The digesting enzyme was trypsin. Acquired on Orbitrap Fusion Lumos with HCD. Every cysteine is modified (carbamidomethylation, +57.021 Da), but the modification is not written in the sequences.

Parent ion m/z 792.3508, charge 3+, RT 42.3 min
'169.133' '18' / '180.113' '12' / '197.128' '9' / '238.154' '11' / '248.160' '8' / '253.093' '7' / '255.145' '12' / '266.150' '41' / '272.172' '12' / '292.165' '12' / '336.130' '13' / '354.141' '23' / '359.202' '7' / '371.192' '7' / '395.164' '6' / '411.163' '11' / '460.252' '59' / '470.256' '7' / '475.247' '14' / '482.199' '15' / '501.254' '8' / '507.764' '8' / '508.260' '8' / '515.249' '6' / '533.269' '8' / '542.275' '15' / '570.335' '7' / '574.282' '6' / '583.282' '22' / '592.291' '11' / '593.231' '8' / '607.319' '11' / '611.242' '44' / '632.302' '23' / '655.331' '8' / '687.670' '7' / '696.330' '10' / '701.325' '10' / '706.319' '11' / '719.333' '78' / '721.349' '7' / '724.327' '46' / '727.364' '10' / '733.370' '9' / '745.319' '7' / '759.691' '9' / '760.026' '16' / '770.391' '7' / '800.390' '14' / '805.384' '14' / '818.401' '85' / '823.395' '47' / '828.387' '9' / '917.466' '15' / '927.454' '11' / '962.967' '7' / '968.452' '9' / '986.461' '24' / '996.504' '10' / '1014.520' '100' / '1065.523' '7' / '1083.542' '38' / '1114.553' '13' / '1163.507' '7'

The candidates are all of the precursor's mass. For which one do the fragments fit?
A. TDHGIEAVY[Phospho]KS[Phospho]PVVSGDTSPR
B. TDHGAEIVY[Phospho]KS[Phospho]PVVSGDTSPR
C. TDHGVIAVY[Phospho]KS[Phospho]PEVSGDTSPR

B
The counts of b and y ions that match are 13 for A, 15 for B and 8 for C.

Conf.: secure, 99%
Ion assignments: 169.133 -> internal PV-CO | 197.128 -> internal PV | 253.093 -> internal DH | 255.145 -> y2-NH3 | 272.172 -> y2 | 336.130 -> b3-H2O | 354.141 -> b3 | 359.202 -> y3 | 371.192 -> internal GAEI | 395.164 -> internal HGAE | 411.163 -> b4 | 460.252 -> y4 | 482.199 -> b5 | 507.764 -> y10^2+ | 542.275 -> y11-H3PO4^2+ | 593.231 -> b6-H2O | 611.242 -> b6 | 632.302 -> y6 | 696.330 -> a7 | 701.325 -> y7-H2O | 706.319 -> b7-H2O | 719.333 -> y7 | 724.327 -> b7 | 759.691 -> prec-H3PO4^3+ | 760.026 -> prec-H3PO4^3+ isotope | 800.390 -> y8-H2O | 805.384 -> b8-H2O | 818.401 -> y8 | 823.395 -> b8 | 917.466 -> y9 | 996.504 -> y10-H2O | 1014.520 -> y10 | 1083.542 -> y11-H3PO4 | 1163.507 -> y11-H2O